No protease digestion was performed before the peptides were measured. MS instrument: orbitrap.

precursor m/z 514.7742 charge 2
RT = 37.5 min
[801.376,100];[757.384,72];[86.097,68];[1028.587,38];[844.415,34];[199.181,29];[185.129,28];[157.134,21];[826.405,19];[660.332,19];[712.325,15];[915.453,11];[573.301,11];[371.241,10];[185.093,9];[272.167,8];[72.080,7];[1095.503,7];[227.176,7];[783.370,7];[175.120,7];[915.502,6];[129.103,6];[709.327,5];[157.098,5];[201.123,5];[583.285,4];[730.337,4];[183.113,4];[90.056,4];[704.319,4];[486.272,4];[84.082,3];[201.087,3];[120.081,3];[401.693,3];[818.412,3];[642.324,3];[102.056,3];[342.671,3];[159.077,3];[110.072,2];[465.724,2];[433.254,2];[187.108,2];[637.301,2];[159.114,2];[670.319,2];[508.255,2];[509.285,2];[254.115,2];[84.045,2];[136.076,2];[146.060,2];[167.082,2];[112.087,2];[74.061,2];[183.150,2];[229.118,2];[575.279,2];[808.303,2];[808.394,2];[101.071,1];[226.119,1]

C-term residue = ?
It is arginine (R).

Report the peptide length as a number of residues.
Number of residues: 10.

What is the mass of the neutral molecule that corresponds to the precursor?
It is 1027.534 Da, since (m/z − 1.00728) × 2 gives that value.

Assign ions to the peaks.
[(72.080, "imm V"), (86.097, "imm L/I"), (112.087, "imm R-NH3"), (157.098, "SP-CO internal"), (157.134, "a2"), (159.077, "AS internal"), (167.082, "SP-H2O internal"), (175.120, "y1"), (185.093, "SP internal"), (185.129, "b2"), (371.241, "y3"), (486.272, "y4"), (573.301, "y5"), (642.324, "y6-H2O"), (660.332, "y6"), (826.405, "y8-H2O"), (844.415, "y8"), (915.453, "y9")]

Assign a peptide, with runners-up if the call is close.
* IASPSSDVPR: confident

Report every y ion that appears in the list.
y1, y3, y4, y5, y6, y8 and y9.

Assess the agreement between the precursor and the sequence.
Referenced to the computed m/z of 514.7722, the error is +3.9 ppm.